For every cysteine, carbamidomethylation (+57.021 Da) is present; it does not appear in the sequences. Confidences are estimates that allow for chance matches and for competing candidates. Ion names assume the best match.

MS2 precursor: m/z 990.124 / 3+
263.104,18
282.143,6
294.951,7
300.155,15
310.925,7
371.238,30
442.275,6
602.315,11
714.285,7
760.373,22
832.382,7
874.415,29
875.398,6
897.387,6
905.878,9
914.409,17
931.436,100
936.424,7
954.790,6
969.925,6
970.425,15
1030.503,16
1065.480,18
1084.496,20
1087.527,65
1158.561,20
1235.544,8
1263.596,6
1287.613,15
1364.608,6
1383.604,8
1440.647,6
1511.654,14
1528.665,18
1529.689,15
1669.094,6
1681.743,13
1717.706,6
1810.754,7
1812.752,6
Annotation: 371.24 is y3, 442.28 is y4, 760.37 is y7, 874.42 is y8, 897.39 is b16-NH3++, 914.41 is y9-NH3, 931.44 is y9, 969.93 is b18++, 1030.50 is y10, 1087.53 is y11, 1158.56 is y12, 1287.61 is y13, 1681.74 is b15
Call: [Acetyl]-ELDVEEAHAASTEEKEAGVGNGTCAPVR
Confidence: 65%
Alternative assignments: ELDVEEAHAASTEEK[Acetyl]EAGVGNGTCAPVR (25%)
Organism: Homo sapiens
Precursor neutral mass: 2967.350 Da

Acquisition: In terms of species, the sample is from Homo sapiens. A COFRADIC protocol is applied to enrich ubiquitinated peptides from a native human Jurkat cell lysate and map endogenous ubiquitination sites without tagged ubiquitin or remnant antibodies. A single lysate was processed and its COFRADIC fractions were analysed separately by LC-MS/MS. Conditions of this sample: run type: fraction series; strain: Jurkat; material: cell lysate; extract: ubiquitinated peptides (COFRADIC enrichment); method: Q Exactive. Proteins were proteolysed with trypsin. Precursor fragmentation: HCD.